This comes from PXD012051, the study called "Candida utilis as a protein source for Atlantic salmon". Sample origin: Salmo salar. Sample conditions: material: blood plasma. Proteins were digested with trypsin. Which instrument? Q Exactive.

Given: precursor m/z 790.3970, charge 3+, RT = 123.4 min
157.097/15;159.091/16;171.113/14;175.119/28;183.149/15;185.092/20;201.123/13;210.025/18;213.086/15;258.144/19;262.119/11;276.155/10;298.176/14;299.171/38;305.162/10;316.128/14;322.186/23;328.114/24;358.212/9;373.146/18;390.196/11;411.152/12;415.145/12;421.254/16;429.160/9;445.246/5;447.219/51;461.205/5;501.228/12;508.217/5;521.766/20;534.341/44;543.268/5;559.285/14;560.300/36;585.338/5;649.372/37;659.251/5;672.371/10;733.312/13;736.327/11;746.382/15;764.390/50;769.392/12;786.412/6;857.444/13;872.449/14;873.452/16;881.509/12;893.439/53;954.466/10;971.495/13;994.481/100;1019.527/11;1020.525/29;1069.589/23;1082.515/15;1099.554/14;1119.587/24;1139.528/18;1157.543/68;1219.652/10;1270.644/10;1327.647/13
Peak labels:
157.097,a_2
171.113,int. GL
175.119,y_1
185.092,b_2
262.119,int. FN
298.176,b_3
299.171,int. LNA
305.162,y_2-NH3
322.186,y_2
358.212,int. PIF
421.254,y_3
445.246,b_4
447.219,y_7²⁺
534.341,y_4
559.285,b_5
585.338,int. PIFNL
649.372,y_5
672.371,b_6
746.382,y_6-H2O
764.390,y_6
769.392,b_7-NH3
786.412,b_7
857.444,b_8
893.439,y_7
954.466,b_9-NH3
971.495,b_9
994.481,y_8
1082.515,b_11-NH3
1099.554,b_11
1139.528,y_9-H2O
1157.543,y_9
1270.644,y_10
1327.647,y_11
Peptide matches:
* SPIFNLNANAGLYTEDDLVFR (almost certain)
Modified residues: none
Monoisotopic mass: 2368.1699 Da
Precursor mass error: -0.3 ppm
Matched intensity: 63%
Backbone bonds with an ion: 19 of 20
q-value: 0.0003
Measured neutral mass: 2368.169 Da
Residues the ladder does not order: S1-P2